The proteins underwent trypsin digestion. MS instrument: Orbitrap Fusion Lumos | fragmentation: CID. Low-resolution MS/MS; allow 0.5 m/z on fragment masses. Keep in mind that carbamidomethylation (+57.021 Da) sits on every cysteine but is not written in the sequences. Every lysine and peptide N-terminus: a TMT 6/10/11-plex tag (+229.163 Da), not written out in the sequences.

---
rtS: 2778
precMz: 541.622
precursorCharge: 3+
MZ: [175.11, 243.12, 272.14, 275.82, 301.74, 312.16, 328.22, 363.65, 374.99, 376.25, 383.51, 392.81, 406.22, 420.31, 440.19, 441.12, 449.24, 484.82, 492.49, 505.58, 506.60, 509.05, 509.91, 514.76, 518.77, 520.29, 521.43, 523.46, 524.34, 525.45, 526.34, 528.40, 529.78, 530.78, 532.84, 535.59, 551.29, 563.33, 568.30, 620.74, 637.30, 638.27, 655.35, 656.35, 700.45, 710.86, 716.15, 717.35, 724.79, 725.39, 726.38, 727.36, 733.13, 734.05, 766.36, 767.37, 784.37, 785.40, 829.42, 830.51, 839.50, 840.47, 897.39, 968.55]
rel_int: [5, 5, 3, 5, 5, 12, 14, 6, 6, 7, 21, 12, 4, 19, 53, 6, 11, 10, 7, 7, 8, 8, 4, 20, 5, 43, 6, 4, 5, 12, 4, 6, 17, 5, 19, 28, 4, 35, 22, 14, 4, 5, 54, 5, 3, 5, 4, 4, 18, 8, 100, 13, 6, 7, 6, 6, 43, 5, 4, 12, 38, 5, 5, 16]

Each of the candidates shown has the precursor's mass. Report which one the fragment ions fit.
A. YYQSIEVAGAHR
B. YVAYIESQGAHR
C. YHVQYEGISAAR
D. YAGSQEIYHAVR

YVAYIESQGAHR (B). Matches among the b and y ions: 6 for A, 18 for B, 5 for C and 5 for D.

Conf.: near certain
Matched peaks: 175.11 is y1, 312.16 is y2, 328.22 is y6²⁺, 392.81 is y7²⁺, 420.31 is b5²⁺, 440.19 is y4, 441.12 is y4 13C, 449.24 is y8²⁺, 484.82 is b6²⁺, 528.40 is b7²⁺, 535.59 is precursor-H2O³⁺, 551.29 is y5-NH3, 563.33 is b3, 568.30 is y5, 620.74 is b9²⁺, 637.30 is y6-H2O, 638.27 is y6-NH3, 655.35 is y6, 724.79 is b11²⁺, 726.38 is b4, 727.36 is b4 13C, 766.36 is y7-H2O, 784.37 is y7, 785.40 is y7 13C, 839.50 is b5, 840.47 is b5 13C, 897.39 is y8, 968.55 is b6